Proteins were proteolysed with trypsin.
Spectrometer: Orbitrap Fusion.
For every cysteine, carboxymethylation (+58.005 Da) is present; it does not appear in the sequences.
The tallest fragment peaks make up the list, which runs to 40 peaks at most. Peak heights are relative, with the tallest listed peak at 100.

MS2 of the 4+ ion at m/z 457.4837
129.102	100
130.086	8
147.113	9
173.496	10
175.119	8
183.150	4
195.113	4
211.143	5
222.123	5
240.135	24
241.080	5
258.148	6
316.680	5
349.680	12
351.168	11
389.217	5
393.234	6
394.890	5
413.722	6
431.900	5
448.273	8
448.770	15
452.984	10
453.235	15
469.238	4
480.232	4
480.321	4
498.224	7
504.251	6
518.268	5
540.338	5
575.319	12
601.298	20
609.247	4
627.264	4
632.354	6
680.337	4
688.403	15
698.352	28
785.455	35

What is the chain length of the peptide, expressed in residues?
The peptide is 15 residues long.

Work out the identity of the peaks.
147.113	y1 +K
389.217	y3 +NQ
195.113	y3++
504.251	y4 +D
601.298	y5 +P
698.352	y6 +P
349.680	y6++
413.722	y7++ +K
394.890	y10+++ +KVE
258.148	b2 +EK
518.268	b13+++
129.102	y1-H2O
130.086	y1-NH3
680.337	y6-H2O
469.238	y8-H2O++
240.135	b2-H2O
498.224	b4-H2O
627.264	b5-H2O
452.984	precursor-H2O++++
453.235	precursor-NH3++++

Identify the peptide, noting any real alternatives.
EKEEEKVEKPPDNQK - 99%

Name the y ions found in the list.
y1, y3, y4, y5, y6, y7 and y10.